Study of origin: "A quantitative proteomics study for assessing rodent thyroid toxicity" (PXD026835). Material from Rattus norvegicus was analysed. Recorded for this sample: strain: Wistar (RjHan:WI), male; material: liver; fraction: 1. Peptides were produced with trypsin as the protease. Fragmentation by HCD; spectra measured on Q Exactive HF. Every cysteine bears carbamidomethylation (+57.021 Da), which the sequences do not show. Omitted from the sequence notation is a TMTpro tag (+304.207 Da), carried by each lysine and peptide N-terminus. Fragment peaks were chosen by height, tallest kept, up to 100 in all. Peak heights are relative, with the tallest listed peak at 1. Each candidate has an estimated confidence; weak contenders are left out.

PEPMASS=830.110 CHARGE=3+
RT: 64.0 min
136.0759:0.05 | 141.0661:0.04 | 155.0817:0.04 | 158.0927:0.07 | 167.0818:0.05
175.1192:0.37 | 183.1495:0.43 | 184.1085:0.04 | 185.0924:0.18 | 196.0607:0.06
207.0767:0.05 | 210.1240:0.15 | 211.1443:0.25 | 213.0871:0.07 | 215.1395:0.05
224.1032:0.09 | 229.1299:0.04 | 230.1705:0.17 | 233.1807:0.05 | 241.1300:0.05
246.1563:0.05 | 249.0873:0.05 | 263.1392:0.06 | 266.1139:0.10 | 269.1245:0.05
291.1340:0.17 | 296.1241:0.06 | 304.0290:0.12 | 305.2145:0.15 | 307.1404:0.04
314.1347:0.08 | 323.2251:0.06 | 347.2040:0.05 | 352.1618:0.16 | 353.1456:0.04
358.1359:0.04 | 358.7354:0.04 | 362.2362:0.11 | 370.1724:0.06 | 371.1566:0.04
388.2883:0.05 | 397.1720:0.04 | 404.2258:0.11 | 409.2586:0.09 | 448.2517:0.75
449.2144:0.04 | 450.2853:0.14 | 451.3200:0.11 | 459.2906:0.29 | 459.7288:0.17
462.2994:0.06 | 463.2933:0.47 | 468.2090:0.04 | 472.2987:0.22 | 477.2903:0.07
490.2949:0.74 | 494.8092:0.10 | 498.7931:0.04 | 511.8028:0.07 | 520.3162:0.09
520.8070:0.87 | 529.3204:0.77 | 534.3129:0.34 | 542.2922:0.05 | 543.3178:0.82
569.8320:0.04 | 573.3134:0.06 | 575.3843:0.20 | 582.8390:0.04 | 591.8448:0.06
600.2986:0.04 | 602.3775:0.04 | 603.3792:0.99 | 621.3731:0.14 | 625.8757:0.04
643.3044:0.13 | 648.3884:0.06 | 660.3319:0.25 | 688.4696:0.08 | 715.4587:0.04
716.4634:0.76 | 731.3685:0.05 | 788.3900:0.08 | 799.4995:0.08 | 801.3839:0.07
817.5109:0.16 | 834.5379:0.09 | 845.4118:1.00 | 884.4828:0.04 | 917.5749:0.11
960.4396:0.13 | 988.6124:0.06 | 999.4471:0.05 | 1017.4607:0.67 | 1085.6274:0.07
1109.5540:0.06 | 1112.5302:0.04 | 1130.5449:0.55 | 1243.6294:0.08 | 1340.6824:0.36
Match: GQILTM[+15.9949]ANPIIGNGGAPDTTAR 99%
Measured neutral mass: 2487.308 Da
Annotation: y1 175.1192, y2 246.1563, y3 347.2040, y4 448.2517, y6 660.3319, y7 731.3685, y8 788.3900, y9 845.4118, b1 362.2362, b2 490.2949, b3 603.3792, b4 716.4634, b5 817.5109, y1-NH3 158.0927, y2-NH3 229.1299, y6-NH3 643.3044, y11-NH3 999.4471, y12-NH3 1112.5302, b5-H2O 799.4995, b8-CH4SO 1085.6274, a2 462.2994, a3 575.3843, a4 688.4696, internal PDT-H2O 296.1241, internal PDT 314.1347, tag ion 305.2145